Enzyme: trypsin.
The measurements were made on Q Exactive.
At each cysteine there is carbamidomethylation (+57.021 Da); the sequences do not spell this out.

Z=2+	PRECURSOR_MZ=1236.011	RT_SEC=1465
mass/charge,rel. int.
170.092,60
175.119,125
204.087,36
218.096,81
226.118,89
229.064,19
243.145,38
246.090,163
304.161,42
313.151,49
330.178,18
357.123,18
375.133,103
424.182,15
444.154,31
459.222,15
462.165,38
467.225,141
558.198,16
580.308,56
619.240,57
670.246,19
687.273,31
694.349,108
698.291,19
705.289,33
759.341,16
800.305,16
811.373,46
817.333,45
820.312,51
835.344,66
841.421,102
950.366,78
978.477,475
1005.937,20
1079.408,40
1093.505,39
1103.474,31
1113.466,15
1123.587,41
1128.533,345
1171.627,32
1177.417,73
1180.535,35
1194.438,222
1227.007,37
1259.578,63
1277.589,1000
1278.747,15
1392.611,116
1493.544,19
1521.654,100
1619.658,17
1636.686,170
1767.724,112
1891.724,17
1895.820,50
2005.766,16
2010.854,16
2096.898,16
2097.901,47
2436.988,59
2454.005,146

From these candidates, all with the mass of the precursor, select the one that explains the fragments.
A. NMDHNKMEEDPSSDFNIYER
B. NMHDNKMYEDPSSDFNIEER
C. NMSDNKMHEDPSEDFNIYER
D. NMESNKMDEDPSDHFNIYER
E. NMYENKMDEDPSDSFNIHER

D
The b and y ions that match come to 9 for A, 4 for B, 9 for C, 26 for D and 4 for E.

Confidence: very strong, 99%
Matched peaks:
175.119: y(1)+
218.096: a(2)+
229.064: b(2)-NH3+
243.145: NK internal
246.090: b(2)+
304.161: y(2)+
330.178: SNK internal
357.123: b(3)-H2O+
375.133: b(3)+
444.154: b(4)-H2O+
459.222: ESNK internal
462.165: b(4)+
467.225: y(3)+
558.198: b(5)-H2O+
580.308: y(4)+
687.273: b(6)-NH3+
694.349: y(5)+
698.291: PSDHFN internal
817.333: b(7)-H2O+
835.344: b(7)+
841.421: y(6)+
950.366: b(8)+
978.477: y(7)+
1079.408: b(9)+
1093.505: y(8)+
1113.466: y(18)++
1177.417: b(10)-NH3+
1180.535: y(9)+
1194.438: b(10)+
1227.007: parent-H2O++
1259.578: y(10)-H2O+
1277.589: y(10)+
1392.611: y(11)+
1493.544: b(13)+
1521.654: y(12)+
1619.658: y(13)-NH3+
1636.686: y(13)+
1767.724: y(14)+
1891.724: b(16)+
1895.820: y(15)+
2096.898: y(17)+